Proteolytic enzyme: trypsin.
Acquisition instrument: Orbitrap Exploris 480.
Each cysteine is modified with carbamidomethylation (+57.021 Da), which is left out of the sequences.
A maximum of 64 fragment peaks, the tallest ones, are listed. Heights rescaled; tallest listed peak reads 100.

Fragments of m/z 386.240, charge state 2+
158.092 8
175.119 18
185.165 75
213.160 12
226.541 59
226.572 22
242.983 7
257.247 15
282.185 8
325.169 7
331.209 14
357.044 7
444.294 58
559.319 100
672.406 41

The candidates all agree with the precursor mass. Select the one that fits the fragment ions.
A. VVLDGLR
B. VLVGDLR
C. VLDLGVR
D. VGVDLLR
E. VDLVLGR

VLDLGVR (C). b and y ion matches: 2 for A, 4 for B, 6 for C, 2 for D and 3 for E.

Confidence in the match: near certain, 99%
Ion assignments: y1 175.12; y3 331.21; y4 444.29; y5 559.32; y6 672.41; b2 213.16; y1-NH3 158.09; a2 185.17